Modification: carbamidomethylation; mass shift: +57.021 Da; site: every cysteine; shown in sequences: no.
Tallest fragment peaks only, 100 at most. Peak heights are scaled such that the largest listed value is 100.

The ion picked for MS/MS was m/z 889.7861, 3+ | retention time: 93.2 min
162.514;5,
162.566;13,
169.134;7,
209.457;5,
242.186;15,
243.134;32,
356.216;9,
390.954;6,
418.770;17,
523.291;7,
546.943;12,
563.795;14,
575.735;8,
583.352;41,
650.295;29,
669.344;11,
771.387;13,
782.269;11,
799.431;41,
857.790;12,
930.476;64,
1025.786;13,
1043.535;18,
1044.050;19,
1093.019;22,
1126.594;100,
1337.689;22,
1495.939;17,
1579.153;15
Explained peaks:
- LK internal, 242.19
- b2, 243.13
- b3, 356.22
- y10++, 563.80
- y5, 583.35
- y12++, 669.34
- b13++, 771.39
- y7, 799.43
- y8, 930.48
- y19-H3PO4++, 1043.54
- y10, 1126.59
- y12, 1337.69
Candidate: LELKPIDKS(ph)PEPNPVMTDTPIPR
Certainty: probable, 90%
Calculated mass: 2666.3391 Da | Explained intensity: 63% | Observed mass: 2666.336 Da

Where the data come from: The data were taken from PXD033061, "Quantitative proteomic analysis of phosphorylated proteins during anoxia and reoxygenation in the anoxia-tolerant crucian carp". Organism: Carassius carassius. Recorded for this sample: material: brain; extract: phosphopeptides (TiO2 enrichment). Digestion of the proteins employed trypsin. Instrument for these spectra: Q Exactive.